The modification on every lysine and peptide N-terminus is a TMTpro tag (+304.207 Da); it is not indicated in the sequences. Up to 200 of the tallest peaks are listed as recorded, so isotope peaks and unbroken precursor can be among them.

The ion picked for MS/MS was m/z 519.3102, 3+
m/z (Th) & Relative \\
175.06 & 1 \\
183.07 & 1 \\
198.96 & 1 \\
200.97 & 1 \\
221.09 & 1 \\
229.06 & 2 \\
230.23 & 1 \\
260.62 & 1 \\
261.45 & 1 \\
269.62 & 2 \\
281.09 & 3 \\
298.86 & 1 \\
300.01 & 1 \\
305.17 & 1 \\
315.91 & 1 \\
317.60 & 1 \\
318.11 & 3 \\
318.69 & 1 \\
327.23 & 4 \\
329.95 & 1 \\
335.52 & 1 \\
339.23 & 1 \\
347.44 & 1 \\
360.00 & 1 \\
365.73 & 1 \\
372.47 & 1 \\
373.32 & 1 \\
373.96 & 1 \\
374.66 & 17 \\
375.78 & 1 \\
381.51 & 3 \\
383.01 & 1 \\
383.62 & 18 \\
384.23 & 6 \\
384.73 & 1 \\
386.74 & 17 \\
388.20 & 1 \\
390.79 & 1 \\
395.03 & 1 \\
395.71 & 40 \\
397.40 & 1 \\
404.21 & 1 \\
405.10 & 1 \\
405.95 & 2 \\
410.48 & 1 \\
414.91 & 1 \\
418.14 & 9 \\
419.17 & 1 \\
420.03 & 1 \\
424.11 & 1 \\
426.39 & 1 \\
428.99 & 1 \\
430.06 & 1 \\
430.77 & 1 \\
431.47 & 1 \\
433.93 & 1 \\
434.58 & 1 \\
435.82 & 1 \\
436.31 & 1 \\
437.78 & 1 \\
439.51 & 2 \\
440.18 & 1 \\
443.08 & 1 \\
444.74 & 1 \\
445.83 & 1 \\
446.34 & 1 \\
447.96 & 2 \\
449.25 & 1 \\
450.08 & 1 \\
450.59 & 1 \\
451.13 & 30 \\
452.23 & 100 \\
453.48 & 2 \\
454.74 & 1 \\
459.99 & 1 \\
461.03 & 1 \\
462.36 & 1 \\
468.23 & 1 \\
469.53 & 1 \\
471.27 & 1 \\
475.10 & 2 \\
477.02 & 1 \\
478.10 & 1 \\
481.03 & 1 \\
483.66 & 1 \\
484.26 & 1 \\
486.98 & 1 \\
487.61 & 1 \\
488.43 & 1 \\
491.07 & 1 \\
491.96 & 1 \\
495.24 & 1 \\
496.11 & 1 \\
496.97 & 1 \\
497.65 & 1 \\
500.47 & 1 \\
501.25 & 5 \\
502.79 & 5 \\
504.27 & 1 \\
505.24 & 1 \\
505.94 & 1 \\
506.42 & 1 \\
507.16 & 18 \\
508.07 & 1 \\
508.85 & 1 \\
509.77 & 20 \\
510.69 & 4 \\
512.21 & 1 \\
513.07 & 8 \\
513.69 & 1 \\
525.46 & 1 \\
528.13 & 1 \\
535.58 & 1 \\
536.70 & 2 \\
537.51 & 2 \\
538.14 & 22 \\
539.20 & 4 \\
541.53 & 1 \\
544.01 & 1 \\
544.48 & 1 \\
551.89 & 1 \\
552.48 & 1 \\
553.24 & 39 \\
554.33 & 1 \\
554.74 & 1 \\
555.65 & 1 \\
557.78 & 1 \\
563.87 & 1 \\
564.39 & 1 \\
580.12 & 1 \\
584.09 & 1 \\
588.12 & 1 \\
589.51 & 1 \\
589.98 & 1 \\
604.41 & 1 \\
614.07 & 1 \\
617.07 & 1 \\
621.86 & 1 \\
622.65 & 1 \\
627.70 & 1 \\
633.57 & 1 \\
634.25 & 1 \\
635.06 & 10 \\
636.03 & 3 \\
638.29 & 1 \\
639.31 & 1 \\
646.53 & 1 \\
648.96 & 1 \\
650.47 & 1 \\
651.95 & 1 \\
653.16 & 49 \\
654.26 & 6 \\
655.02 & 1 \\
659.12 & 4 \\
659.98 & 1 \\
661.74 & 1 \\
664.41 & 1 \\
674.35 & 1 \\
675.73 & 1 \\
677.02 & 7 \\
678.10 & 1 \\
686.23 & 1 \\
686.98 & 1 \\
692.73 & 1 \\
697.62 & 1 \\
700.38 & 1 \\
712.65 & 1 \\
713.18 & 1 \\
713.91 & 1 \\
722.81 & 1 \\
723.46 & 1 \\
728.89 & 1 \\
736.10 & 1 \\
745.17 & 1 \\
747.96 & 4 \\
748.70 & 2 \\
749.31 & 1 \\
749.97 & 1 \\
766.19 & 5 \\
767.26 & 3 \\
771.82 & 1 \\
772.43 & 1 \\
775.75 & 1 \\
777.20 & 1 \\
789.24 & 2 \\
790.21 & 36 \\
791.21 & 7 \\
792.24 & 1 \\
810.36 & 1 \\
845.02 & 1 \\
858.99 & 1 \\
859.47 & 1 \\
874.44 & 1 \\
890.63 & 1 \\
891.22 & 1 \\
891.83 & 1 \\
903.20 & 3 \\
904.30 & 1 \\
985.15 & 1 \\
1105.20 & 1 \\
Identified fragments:
- y1 +K, 451.13
- y2 +S, 538.14
- y3 +D, 653.16
- y3^2+, 327.23
- y4 +I, 766.19
- y4^2+, 383.62
- b2 +VA, 475.10
- b5 +DSI, 790.21
- b5^2+, 395.71
- b6 +I, 903.20
- b6^2+, 452.23
- b7^2+ +D, 509.77
- b8^2+ +S, 553.24
- y4-18^2+, 374.66
- b4-18, 659.12
- b5-18^2+, 386.74
- p-18^3+, 513.07
- y2 isotope, 539.20
- y3 isotope, 654.26
- b4-18 isotope, 659.98
- y4 isotope, 767.26
- b5 isotope, 791.21
- b6 isotope, 904.30
Top candidate: VADSIIDSK (0.99)
Modified residues: only the fixed ones; Elemental formula: C56[13C]14H120N12[15N]4O22; Calculated monoisotopic mass: 1554.9114 Da; Precursor error: -1.7 ppm; Explained intensity: 68%; Cleavages seen: 5 of 8; Residues the ladder does not order: V1-A2, D3-I5

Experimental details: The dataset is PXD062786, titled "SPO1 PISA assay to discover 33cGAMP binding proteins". Species sampled: Bacillus phage SPO1. The study asks which proteins in Bacillus phage SPO1-infected cell lysate bind the bacterial immune signal 3′3′-cGAMP, as part of discovering the anti-CBASS protein Acb4. Lysates were incubated with buffer, 3′3′-cGAMP or 3′3′-cGG, heated across a temperature gradient, and the soluble proteins were compared by TMT-multiplexed proteome integral solubility alteration (PISA) proteomics. Digest: trypsin. Instrument: Orbitrap Eclipse, CID. Fragment tolerance: 0.5 m/z.